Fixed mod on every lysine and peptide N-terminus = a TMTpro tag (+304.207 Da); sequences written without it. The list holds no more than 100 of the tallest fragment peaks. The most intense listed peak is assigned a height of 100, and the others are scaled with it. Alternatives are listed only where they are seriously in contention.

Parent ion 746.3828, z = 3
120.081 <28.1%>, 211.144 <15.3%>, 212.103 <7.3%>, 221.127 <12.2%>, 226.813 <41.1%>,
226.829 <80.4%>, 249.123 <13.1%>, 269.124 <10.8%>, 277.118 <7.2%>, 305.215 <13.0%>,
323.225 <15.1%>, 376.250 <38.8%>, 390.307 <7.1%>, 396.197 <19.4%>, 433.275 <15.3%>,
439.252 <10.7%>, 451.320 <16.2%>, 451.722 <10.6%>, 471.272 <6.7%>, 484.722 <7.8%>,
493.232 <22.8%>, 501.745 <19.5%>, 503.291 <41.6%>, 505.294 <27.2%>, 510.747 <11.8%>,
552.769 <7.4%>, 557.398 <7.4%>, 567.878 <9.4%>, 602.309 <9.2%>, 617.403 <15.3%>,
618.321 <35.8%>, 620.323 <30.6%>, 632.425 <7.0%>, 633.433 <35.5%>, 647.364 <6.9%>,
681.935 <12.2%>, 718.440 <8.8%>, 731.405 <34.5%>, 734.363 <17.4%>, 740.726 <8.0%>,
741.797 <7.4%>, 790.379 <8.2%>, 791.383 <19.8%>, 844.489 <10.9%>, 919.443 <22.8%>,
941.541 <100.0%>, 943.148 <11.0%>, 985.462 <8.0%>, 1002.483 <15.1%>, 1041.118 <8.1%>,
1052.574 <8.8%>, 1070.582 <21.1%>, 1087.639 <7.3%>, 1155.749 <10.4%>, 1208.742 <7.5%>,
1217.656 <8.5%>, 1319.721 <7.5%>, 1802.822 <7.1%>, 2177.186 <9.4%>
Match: AEDNGQTFEPLIDVQTR (prob. 99%)
Modified residues: only the fixed ones | Chemical formula: C90[13C]7H154N24[15N]2O34 | Calculated monoisotopic mass: 2236.1296 Da | Precursor mass error: -1.4 ppm | Stretches of unproven order: V14-R17
Marked peaks: 941.541 y(8) | 503.291 y(4) | 376.250 b(1) | 618.321 y(5) | 731.405 y(6) | 620.323 b(3) | 120.081 immonium F | 505.294 b(2) | 919.443 b(6) | 1070.582 y(9) | 791.383 b(5) | 734.363 b(4) | 211.144 int(PL) | 1002.483 b(7)-H2O | 249.123 int(TF) | 305.215 whole tag | 221.127 int(TF-CO) | 844.489 y(7) | 439.252 int(PLID) | 602.309 b(3)-H2O | 1052.574 y(9)-H2O | 1217.656 y(10) | 277.118 int(FE) | 471.272 y(8)++

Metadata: Proteins were digested with trypsin. Note that the instrument was Orbitrap Fusion Lumos.